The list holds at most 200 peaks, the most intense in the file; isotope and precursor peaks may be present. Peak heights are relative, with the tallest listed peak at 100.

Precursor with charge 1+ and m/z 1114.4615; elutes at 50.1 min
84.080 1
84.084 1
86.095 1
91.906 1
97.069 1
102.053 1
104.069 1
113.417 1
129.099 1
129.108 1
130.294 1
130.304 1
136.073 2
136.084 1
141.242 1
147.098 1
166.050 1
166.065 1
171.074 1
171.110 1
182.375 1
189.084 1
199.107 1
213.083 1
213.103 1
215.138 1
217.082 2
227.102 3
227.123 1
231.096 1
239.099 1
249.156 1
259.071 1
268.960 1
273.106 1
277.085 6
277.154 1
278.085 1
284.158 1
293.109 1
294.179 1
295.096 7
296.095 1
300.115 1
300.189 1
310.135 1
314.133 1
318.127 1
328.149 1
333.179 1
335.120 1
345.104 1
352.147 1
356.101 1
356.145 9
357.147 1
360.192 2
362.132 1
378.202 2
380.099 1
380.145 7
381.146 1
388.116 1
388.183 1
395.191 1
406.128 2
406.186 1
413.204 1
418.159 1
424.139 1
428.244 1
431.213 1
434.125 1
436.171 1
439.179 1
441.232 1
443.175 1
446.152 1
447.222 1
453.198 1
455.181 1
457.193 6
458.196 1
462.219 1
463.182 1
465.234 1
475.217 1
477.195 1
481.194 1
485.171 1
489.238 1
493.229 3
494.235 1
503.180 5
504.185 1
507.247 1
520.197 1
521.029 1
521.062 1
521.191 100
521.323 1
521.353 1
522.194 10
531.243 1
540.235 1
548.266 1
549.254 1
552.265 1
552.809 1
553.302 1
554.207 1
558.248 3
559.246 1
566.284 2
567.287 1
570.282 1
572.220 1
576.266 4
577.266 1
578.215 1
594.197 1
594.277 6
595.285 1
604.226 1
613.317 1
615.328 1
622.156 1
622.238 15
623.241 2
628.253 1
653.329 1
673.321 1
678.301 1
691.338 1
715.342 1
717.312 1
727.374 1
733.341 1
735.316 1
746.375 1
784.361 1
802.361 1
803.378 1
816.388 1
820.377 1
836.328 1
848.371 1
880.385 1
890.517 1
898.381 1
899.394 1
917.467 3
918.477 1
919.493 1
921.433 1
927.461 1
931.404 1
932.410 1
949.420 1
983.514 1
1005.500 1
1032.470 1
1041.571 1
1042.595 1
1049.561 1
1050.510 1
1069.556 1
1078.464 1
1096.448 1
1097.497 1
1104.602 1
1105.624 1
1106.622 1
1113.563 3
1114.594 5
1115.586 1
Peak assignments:
  295.096 y2 +EM(ox)
  424.139 y3 +E
  521.191 y4 +P
  622.238 y5 +T
  735.316 y6 +L
  898.381 y7 +Y
  217.082 b2 +SE
  380.145 b3 +Y
  493.229 b4 +L
  594.277 b5 +T
  820.377 b7 +PE
  949.420 b8 +E
  231.096 y2-CH4SO
  277.085 y2-H2O
  406.128 y3-H2O
  457.193 y4-CH4SO
  503.180 y4-H2O
  604.226 y5-H2O
  717.312 y6-H2O
  475.217 b4-H2O
  576.266 b5-H2O
  673.321 b6-H2O
  802.361 b7-H2O
  931.404 b8-H2O
  189.084 a2
  352.147 a3
  465.234 a4
  566.284 a5
  1096.448 precursor-H2O
  199.107 int TP
  215.138 int LT
  227.102 int PE
  277.154 int YL
  328.149 int TPE
  356.145 int PEE
  360.192 int YLT-H2O
  378.202 int YLT
  441.232 int LTPE
  507.247 int EYLT
  86.095 Imm-L/I
  357.147 int PEE isotope
  381.146 b3 isotope
  458.196 y4-CH4SO isotope
  494.235 b4 isotope
  504.185 y4-H2O isotope
  522.194 y4 isotope
  567.287 a5 isotope
  577.266 b5-H2O isotope
  595.285 b5 isotope
  623.241 y5 isotope
  932.410 b8-H2O isotope
Best candidate: SEYLTPEEM(ox) (firm)
Modifications: oxidation on M9
Calculated monoisotopic mass: 1113.4536 Da
Error: +0.6 ppm
Backbone bonds with an ion: 7 of 8
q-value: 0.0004
Taxon: Homo sapiens
Precursor neutral mass: 1113.454 Da
Residues whose order the peaks leave open: S1-E2

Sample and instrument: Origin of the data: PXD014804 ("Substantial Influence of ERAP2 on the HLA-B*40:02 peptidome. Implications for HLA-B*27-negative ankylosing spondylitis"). organism=Homo sapiens. Sample conditions: strain: HMy2.C1R transfected with HLA-B*40:02; material: B lymphoblastoid cells; extract: HLA class I-bound peptides (W6/32 immunoaffinity, acid elution). Digestion: none; peptides measured without protease treatment. Spectra were acquired by HCD fragmentation; the instrument was Q Exactive.